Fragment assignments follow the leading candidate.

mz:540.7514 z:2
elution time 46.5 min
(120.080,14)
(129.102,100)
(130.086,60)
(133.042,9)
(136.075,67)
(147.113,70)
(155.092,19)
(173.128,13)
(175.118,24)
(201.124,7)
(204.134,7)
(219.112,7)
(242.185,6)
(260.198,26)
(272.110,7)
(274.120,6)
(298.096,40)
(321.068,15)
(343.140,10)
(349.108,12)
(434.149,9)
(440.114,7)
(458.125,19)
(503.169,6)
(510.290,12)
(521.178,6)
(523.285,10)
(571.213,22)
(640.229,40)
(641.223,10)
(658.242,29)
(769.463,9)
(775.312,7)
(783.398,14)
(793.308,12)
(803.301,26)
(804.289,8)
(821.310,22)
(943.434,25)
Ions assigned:
* 147.113 = y1
* 260.198 = y2
* 510.290 = y4
* 783.398 = y6
* 943.434 = y7
* 298.096 = b2
* 458.125 = b3
* 571.213 = b4
* 658.242 = b5
* 821.310 = b6
* 129.102 = y1-H2O
* 130.086 = y1-NH3
* 242.185 = y2-H2O
* 440.114 = b3-H2O
* 640.229 = b5-H2O
* 803.301 = b6-H2O
* 793.308 = a6
* 173.128 = IS-CO internal
* 201.124 = IS internal
* 274.120 = C[+57.0215]I internal
* 321.068 = C[+57.0215]C[+57.0215] internal
* 434.149 = C[+57.0215]C[+57.0215]I internal
* 133.042 = imm(C(cam))
* 136.075 = imm(Y)
Assignment: HC[+57.0215]C[+57.0215]ISYLK [very high]
PTMs: carbamidomethylation on C2 and carbamidomethylation on C3
Chemical formula: C46H73N13O13S2
Monoisotopic mass: 1079.4892 Da
Error: -0.9 ppm
Matched intensity: 81%
Taxon: Rattus norvegicus
Measured neutral mass: 1079.488 Da

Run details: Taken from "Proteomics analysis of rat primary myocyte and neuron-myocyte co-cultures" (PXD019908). Species sampled: Rattus norvegicus. The peptides come from proteins digested with trypsin. Measurements were performed with Q Exactive as the instrument.